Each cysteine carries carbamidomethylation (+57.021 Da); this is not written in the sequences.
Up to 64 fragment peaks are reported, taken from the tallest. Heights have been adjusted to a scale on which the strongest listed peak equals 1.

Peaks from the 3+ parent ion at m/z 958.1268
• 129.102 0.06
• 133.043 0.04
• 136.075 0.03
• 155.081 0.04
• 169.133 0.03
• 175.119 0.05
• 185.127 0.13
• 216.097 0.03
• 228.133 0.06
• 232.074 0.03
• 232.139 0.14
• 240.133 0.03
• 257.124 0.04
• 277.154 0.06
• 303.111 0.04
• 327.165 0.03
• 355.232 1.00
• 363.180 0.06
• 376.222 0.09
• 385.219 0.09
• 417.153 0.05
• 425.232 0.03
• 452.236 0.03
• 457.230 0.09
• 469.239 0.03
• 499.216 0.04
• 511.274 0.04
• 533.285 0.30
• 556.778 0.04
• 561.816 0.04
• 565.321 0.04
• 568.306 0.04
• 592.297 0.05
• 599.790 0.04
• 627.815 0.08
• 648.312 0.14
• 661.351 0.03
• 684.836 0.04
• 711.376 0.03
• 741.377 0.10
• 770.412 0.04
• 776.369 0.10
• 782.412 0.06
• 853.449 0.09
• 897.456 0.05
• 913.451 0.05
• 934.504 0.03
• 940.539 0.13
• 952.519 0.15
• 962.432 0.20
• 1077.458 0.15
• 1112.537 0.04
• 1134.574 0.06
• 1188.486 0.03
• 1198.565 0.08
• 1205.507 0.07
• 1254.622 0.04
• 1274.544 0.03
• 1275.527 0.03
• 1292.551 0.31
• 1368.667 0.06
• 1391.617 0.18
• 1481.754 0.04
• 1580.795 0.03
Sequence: KQQPTQAAVCAANIVSQDGEQN[Deamidated]GLMGR, 99%
PTMs: deamidation on N22; Elemental formula: C116H194N38O43S2; Error: -0.6 ppm; Backbone bonds with an ion: 19 of 26; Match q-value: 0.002; Order not fixed by the main ion series: K1-Q3, P4-Q6, S16-Q17, G19-E20, G23-L24
Ions assigned: 175.119 y1, 232.139 y2, 363.180 y3, 533.285 y5, 648.312 y6, 776.369 y7, 962.432 y9, 1077.458 y10, 1292.551 y12, 1391.617 y13, 385.219 b3, 711.376 b6, 782.412 b7, 853.449 b8, 952.519 b9, 556.778 b10++, 592.297 b11++, 1254.622 b12, 627.815 b12++, 1368.667 b13, 684.836 b13++, 1481.754 b14, 741.377 b14++, 1188.486 y11-NH3, 1274.544 y12-H2O, 1275.527 y12-NH3, 240.133 b2-NH3, 934.504 b9-H2O, 216.097 int(SQ), 228.133 int(NI), 232.074 int(CA), 257.124 int(QQ), 303.111 int(CAA), 327.165 int(QPT), 417.153 int(CAAN), 469.239 int(PTQAA), 568.306 int(PTQAAV), 133.043 Imm-C(cam)

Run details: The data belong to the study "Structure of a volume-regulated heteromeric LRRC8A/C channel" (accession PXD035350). The study's record names Homo sapiens and Mus musculus. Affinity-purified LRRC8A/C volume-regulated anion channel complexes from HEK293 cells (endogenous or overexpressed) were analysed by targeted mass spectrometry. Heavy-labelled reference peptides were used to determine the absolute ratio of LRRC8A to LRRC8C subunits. Protease used: trypsin. The experiment used Orbitrap Exploris 480 as its mass spectrometer.